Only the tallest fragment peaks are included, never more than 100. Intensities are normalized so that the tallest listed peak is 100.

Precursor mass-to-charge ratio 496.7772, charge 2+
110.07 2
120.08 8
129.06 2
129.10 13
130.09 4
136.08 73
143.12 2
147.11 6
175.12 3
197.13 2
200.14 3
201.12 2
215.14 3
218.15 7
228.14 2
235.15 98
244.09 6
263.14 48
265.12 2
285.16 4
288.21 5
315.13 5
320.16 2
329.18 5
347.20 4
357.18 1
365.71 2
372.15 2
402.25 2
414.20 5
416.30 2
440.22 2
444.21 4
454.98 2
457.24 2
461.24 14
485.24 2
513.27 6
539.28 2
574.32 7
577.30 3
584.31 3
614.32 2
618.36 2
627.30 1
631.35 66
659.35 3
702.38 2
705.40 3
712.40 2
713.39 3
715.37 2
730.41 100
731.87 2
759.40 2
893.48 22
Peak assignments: 147.11 -> y1, 218.15 -> y2, 347.20 -> y3, 461.24 -> y4, 574.32 -> y5, 631.35 -> y6, 730.41 -> y7, 365.71 -> y7++, 893.48 -> y8, 263.14 -> b2, 129.10 -> y1-H2O, 130.09 -> y1-NH3, 200.14 -> y2-H2O, 201.12 -> y2-NH3, 329.18 -> y3-H2O, 444.21 -> y4-NH3, 614.32 -> y6-NH3, 712.40 -> y7-H2O, 713.39 -> y7-NH3, 235.15 -> a2, 228.14 -> int IN, 244.09 -> int NE, 285.16 -> int GIN, 315.13 -> int NEA, 320.16 -> int YVG, 357.18 -> int INE, 414.20 -> int GINE, 136.08 -> imm Y
Candidates:
  VYVGINEAK [secure, 99%]
Chemical formula: C45H73N11O14 | Theoretical neutral mass: 991.5338 Da | Observed mass: 991.540 Da | Order not fixed by the main ion series: none

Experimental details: Sample species: Homo sapiens. These are HCD spectra.